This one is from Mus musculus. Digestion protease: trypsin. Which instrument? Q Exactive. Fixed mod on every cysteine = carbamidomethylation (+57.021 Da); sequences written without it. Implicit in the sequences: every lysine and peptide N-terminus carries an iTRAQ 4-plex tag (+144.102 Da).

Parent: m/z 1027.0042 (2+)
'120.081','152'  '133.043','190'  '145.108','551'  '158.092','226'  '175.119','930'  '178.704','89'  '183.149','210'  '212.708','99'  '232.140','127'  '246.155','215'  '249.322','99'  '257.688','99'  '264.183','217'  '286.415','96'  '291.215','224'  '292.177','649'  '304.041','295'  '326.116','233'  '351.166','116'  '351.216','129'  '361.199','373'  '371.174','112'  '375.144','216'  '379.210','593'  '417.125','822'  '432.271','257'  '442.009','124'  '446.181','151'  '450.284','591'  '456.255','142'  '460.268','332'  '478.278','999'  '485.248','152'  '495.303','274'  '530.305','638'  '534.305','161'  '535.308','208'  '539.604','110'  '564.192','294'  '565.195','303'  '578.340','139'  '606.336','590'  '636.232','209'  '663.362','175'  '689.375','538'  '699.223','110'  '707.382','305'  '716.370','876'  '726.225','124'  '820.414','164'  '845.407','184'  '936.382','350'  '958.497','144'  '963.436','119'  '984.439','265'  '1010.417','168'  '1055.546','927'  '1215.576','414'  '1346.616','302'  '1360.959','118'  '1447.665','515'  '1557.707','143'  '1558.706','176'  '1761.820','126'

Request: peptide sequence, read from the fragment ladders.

Neutral precursor mass: 2051.994 Da, from m/z 1027.0042 at charge 2+.

The y ladder begins at 19.018 (water plus a proton) and is read from the C-terminus:
y1 175.119: +156.101 = R
y2 246.155: +71.036 = A
y(n) 530.305: +284.150 = tentatively Q + R, order unknown
y(n) 716.370: +186.065 = tentatively W, or A + D, or E + G, order unknown
y(n) 845.407: +129.037 = E
y(n) 958.497: +113.090 = L/I
y(n) 1055.546: +97.049 = P
y(n) 1215.576: +160.030 = C(+57.02)
y(n) 1346.616: +131.040 = M
y(n) 1447.665: +101.049 = T
y(n) 1761.820: +314.155 = tentatively Q + W, order unknown
What is left from the last y ion to MH+: 291.18 = F with the terminal +144.10

Here is the b series, read from the N-terminus and starting from a proton (1.007):
b1 292.177: +291.170 = F with the terminal +144.10
b2 379.210: +87.033 = S
b3 478.278: +99.068 = V
b4 606.336: +128.058 = Q
b5 707.382: +101.046 = T

Result: FSVQTMCPLE<186.065><284.150>AR, incomplete where a mass is shown. L is written for L/I.

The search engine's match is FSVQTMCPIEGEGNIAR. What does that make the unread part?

The gap of 186.065 is GE, calculated 186.064.
The gap of 284.150 is GNI, calculated 284.148.
Total: 2051.989 Da calculated, 2051.994 Da from the precursor.

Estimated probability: 99%
Matched peaks: [(175.12, "y1"), (246.16, "y2"), (530.31, "y5"), (716.37, "y7"), (845.41, "y8"), (958.50, "y9"), (1055.55, "y10"), (1215.58, "y11"), (1346.62, "y12"), (1447.67, "y13"), (1761.82, "y16"), (292.18, "b1"), (379.21, "b2"), (478.28, "b3"), (606.34, "b4"), (707.38, "b5"), (158.09, "y1-NH3"), (456.26, "y4-NH3"), (1557.71, "y14-H2O"), (1558.71, "y14-NH3"), (361.20, "b2-H2O"), (460.27, "b3-H2O"), (689.38, "b5-H2O"), (820.41, "b6-H2O"), (264.18, "a1"), (351.22, "a2"), (450.28, "a3"), (578.34, "a4"), (371.17, "internal CPI"), (120.08, "imm(F)"), (133.04, "imm(C(cam))"), (145.11, "tag ion")]